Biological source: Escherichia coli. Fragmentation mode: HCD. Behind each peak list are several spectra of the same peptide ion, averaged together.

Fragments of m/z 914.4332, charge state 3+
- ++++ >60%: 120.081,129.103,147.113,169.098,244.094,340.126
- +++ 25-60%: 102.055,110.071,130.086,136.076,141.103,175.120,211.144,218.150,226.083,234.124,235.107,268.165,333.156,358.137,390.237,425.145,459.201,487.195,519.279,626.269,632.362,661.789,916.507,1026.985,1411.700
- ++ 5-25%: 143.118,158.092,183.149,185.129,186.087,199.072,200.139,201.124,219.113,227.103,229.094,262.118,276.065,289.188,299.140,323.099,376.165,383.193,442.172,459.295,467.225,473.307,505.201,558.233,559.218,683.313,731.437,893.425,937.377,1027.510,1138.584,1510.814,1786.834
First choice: ENNFALPAVNCVGTDS[Phospho]INAVLETAAK - 65%; else ENNFALPAVNCVGT[Phospho]DSINAVLETAAK - 35%
These differ only in where the modification sits.
Organism: Escherichia coli
Explained peaks (top candidate): 147.113 y1 | 218.150 y2 | 289.188 y3 | 390.237 y4 | 519.279 y5 | 632.362 y6 | 731.437 y7 | 916.507 y9 | 1026.985 y20^2+ | 244.094 b2 | 358.137 b3 | 505.201 b4 | 129.103 y1-H2O | 130.086 y1-NH3 | 200.139 y2-H2O | 201.124 y2-NH3 | 226.083 b2-H2O | 340.126 b3-H2O | 487.195 b4-H2O | 558.233 b5-H2O | 559.218 b5-NH3 | 102.055 a1 | 141.103 PA-CO internal | 158.092 NA-CO internal | 169.098 PA internal | 183.149 LP-CO internal | 185.129 AL internal | 186.087 NA internal | 211.144 LP internal | 219.113 FA internal | 229.094 NN internal | 234.124 NF-CO internal | 262.118 NF internal | 268.165 PAV internal | 333.156 NFA internal | 376.165 NNF internal | 120.081 immonium F